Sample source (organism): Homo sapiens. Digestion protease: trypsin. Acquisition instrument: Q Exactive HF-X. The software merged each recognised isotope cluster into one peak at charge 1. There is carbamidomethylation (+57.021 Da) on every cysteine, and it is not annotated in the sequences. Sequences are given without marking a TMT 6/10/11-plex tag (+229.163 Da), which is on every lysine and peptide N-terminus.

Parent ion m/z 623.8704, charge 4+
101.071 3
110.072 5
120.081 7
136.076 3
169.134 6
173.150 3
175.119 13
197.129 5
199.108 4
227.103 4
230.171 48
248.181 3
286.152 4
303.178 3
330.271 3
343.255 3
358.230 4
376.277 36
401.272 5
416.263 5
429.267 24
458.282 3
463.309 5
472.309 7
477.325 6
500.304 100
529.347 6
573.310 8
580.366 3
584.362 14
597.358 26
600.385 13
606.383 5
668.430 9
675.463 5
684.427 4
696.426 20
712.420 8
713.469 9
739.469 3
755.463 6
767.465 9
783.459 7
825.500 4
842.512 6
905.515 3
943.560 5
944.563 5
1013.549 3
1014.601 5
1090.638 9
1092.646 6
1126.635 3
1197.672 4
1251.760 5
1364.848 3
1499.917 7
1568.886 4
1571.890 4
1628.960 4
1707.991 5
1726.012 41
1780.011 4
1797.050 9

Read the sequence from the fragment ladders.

The precursor's neutral mass is 2491.452 Da, given m/z 623.8704 and charge 4+.

y series, read from the C-terminus, starting from water plus a proton (19.018):
y1 175.119: +156.101 = R
y2 303.178: +128.059 = Q
y3 416.263: +113.085 = L/I
y4 529.347: +113.084 = L/I
y5 600.385: +71.038 = A
y6 713.469: +113.084 = L/I
y7 842.512: +129.043 = E
y8 943.560: +101.048 = T
y9 1014.601: +71.041 = A
y11 1499.917: +485.316 = a gap, perhaps K(+229.16) + Q
y12 1628.960: +129.043 = E
y13 1726.012: +97.052 = P
y14 1797.050: +71.038 = A
Remaining mass between the last y ion and MH+: 695.41 = residues left unassigned

From a start of one proton (1.007), the b ions read from the N-terminal end:
b ion 358.230: +357.223 = a gap, perhaps Q, or A + G, after taking off the terminal +229.16
b ion 429.267: +71.037 = A
b ion 500.304: +71.037 = A
b ion 597.358: +97.054 = P
b ion 696.426: +99.068 = V
b ion 767.465: +71.039 = A
b ion 1780.011: +1012.546 = residues left unassigned

These singly charged ions give only part of the sequence: (357.223 Da)AAPVAPE(485.316 Da)ATELALLQR. L is written for L/I.

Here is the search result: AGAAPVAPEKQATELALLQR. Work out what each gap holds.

[TMT6plex]-AG weighs 357.222, for the gap of 357.223.
K[TMT6plex]Q weighs 485.316, for the gap of 485.316.
The whole peptide comes to 2491.453 Da, against 2491.452 measured.

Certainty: 0.99
Assigned peaks: 101.071 = immonium Q, 169.134 = int. PV-CO, 175.119 = y1, 197.129 = int. PV, 199.108 = int. PE-CO, 227.103 = int. PE, 230.171 = intact tag, 286.152 = y2-NH3, 303.178 = y2, 358.230 = b2, 401.272 = a3, 416.263 = y3, 429.267 = b3, 472.309 = a4, 500.304 = b4, 529.347 = y4, 584.362 = int. PEK, 597.358 = b5, 600.385 = y5, 668.430 = a6, 696.426 = b6, 712.420 = y18+++, 713.469 = y6, 739.469 = a7, 767.465 = b7, 783.459 = int. PEKQA, 842.512 = y7, 943.560 = y8, 944.563 = y8 M+1, 1014.601 = y9, 1499.917 = y11, 1628.960 = y12, 1707.991 = y13-H2O, 1726.012 = y13, 1780.011 = b14, 1797.050 = y14